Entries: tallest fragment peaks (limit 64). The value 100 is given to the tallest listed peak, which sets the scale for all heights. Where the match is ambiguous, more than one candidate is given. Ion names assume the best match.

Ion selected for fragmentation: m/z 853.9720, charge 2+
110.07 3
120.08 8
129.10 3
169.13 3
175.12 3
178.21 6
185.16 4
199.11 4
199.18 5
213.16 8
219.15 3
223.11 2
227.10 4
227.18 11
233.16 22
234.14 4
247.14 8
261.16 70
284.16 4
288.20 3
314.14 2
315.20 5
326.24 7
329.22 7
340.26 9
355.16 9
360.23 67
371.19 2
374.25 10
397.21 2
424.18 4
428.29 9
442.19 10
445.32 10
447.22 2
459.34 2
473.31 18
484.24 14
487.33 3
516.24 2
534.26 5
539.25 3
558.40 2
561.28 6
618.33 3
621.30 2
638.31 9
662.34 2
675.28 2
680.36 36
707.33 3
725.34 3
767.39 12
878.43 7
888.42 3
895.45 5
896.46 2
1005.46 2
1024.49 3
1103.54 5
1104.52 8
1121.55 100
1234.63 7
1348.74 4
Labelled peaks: 234.14: y2 | 397.21: y3 | 484.24: y4 | 680.36: y6 | 767.39: y7 | 895.45: y8 | 1024.49: y9 | 1121.55: y10 | 561.28: y10++ | 1234.63: y11 | 261.16: b2 | 360.23: b3 | 473.31: b4 | 129.10: y1-H2O | 878.43: y8-NH3 | 1103.54: y10-H2O | 1104.52: y10-NH3 | 233.16: a2 | 445.32: a4 | 185.16: VL-CO internal | 199.11: PE-CO internal | 199.18: LL-CO internal | 213.16: VL internal | 219.15: FV-CO internal | 227.10: PE internal | 227.18: LL internal | 247.14: FV internal | 284.16: SPV internal | 326.24: VLL internal | 355.16: PEQ internal | 371.19: SPVS internal | 442.19: PEQS internal | 447.22: PVSY internal | 539.25: PEQSP internal | 638.31: PEQSPV internal | 120.08: imm. F
Peptide call: LFVLLPEQSPVSYSK
Estimated confidence: 99%
Monoisotopic mass: 1705.9291 Da
Error: +0.2 ppm
Cleavages seen: 11 of 14
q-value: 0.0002
Measured neutral mass: 1705.929 Da

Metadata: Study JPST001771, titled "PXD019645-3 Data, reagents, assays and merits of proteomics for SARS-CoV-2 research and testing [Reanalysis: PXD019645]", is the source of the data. Sample details: material: cells. Digest: trypsin. The spectra were recorded on Orbitrap Fusion Lumos.